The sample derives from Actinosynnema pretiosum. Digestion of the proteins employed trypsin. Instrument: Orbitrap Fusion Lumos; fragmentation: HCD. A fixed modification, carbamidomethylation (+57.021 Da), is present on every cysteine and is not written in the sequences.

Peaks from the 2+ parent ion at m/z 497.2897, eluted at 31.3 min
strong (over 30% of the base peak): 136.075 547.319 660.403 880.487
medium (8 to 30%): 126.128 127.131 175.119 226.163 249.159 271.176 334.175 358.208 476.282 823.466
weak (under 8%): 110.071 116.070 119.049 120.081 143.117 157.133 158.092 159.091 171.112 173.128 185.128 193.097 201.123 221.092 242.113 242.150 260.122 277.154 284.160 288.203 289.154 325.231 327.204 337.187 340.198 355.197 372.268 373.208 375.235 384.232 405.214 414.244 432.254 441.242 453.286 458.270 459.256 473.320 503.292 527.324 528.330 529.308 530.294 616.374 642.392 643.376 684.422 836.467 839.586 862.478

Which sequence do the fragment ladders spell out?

Neutral mass 992.565 Da (precursor m/z 497.2897, 2+).

Series: y; read from: C-terminus; start: water plus a proton (19.018):
y1 175.119: +156.101 = R
y2 288.203: +113.084 = L/I
y3 375.235: +87.032 = S
y4 476.282: +101.047 = T
y5 547.319: +71.037 = A
y6 660.403: +113.084 = L/I
y7 823.466: +163.063 = Y
y8 880.487: +57.021 = G
What is left from the last y ion to MH+: 113.09 = L/I

We read the b series from the N-terminus, starting from a proton (1.007):
b2 171.112: +170.105 = perhaps A + V, or G + L/I (order unknown)
b3 334.175: +163.063 = Y

So the match is LGYLATSIR, and its mass works out to 992.565 Da. Note that the steps do not separate L from I.

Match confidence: confident, 99%
Ion assignments: 136.075 immonium Y, 143.117 a2, 157.133 int. LA-CO, 158.092 y1-NH3, 171.112 b2, 173.128 int. SI-CO, 175.119 y1, 185.128 int. LA, 193.097 int. GY-CO, 201.123 int. SI, 221.092 int. GY, 242.113 int. ATS-H2O, 249.159 int. YL-CO, 260.122 int. ATS, 271.176 y2-NH3, 277.154 int. YL, 288.203 y2, 334.175 b3, 358.208 y3-NH3, 373.208 int. LATS, 375.235 y3, 405.214 int. GYLA, 458.270 y4-H2O, 459.256 y4-NH3, 476.282 y4, 529.308 y5-H2O, 530.294 y5-NH3, 547.319 y5, 642.392 y6-H2O, 643.376 y6-NH3, 660.403 y6, 823.466 y7, 862.478 y8-H2O, 880.487 y8